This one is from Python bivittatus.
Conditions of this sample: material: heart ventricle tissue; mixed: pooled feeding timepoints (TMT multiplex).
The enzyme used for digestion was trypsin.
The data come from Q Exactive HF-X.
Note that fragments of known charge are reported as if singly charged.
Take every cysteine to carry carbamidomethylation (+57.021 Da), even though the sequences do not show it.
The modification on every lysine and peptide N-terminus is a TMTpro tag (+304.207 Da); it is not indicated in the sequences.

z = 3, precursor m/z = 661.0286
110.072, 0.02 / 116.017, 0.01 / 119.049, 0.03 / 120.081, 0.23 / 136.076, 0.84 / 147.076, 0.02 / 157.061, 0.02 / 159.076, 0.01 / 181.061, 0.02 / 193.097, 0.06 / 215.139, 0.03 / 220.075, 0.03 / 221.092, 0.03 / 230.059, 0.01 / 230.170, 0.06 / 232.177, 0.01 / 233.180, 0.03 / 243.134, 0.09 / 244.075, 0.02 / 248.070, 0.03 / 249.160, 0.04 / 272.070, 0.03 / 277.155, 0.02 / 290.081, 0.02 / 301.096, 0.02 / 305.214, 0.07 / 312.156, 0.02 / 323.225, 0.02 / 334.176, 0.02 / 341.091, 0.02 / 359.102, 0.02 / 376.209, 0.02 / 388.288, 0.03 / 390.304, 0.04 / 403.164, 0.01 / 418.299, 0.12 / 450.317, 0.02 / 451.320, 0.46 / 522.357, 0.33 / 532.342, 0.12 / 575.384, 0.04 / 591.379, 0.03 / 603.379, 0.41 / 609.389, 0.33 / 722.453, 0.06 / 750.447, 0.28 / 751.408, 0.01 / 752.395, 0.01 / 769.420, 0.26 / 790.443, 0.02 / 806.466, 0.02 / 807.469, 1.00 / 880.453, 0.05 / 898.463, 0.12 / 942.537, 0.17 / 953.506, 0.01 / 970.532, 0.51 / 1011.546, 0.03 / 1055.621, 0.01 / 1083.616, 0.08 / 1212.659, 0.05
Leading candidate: INAFGYLECSAK
ID confidence: almost certain
Modified residues: only the fixed ones
Molecular formula: C77[13C]14H143N17[15N]4O25S
Precursor error: +0.2 ppm
Intensity explained: 94%
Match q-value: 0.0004
Taxon: Python bivittatus
Order not fixed by the main ion series: none
Peaks accounted for: imm(F) = 120.081; imm(Y) = 136.076; SA internal = 159.076; GY-CO internal = 193.097; LE-CO internal = 215.139; CS-CO internal = 220.075; GY internal = 221.092; CS-H2O internal = 230.059; LE internal = 243.134; CS internal = 248.070; YL-CO internal = 249.160; EC-H2O internal = 272.070; YL internal = 277.155; EC internal = 290.081; cleaved tag = 305.214; GYL internal = 334.176; y4-H2O²⁺ = 376.209; a1 = 390.304; LEC internal = 403.164; b1 = 418.299; y1 = 451.320; y2 = 522.357; b2 = 532.342; a3 = 575.384; y3-H2O = 591.379; b3 = 603.379; y3 = 609.389; a4 = 722.453; b4 = 750.447; y4-H2O = 751.408; y4-NH3 = 752.395; y4 = 769.420; b5-NH3 = 790.443; b5 = 807.469; y5-H2O = 880.453; y5 = 898.463; a6 = 942.537; b6-NH3 = 953.506; b6 = 970.532; y6 = 1011.546; a7 = 1055.621; b7 = 1083.616; b8 = 1212.659